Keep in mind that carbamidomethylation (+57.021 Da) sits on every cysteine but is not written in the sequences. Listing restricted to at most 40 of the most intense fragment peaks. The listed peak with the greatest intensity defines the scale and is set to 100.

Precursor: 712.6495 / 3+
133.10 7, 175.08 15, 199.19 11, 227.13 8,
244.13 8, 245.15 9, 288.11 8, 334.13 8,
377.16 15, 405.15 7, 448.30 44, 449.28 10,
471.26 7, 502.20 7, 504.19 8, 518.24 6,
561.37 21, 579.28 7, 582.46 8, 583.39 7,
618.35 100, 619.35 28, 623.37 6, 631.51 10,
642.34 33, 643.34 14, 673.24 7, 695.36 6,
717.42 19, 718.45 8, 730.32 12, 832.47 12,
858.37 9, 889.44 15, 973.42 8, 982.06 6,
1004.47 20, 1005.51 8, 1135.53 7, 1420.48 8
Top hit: LLDECVQDCNGDVGLASDR (confidence 0.99)
Modifications: only the fixed ones; Share of listed intensity explained: 64%; Backbone bonds with an ion: 14 of 18
Fragment matches: {"175.08": "y1", "199.19": "a2", "227.13": "b2", "377.16": "y3", "448.30": "y4", "449.28": "y4 13C", "471.26": "b4", "502.20": "y10^2", "561.37": "y5", "582.46": "y11^2", "618.35": "y6", "619.35": "y6 13C", "717.42": "y7", "718.45": "y7 13C", "730.32": "b6", "832.47": "y8", "858.37": "b7", "889.44": "y9", "973.42": "b8"}

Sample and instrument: Digestion: trypsin. Peptides were fragmented with HCD and the spectra were recorded on Orbitrap Fusion. Fragment m/z values are accurate only to about 0.5.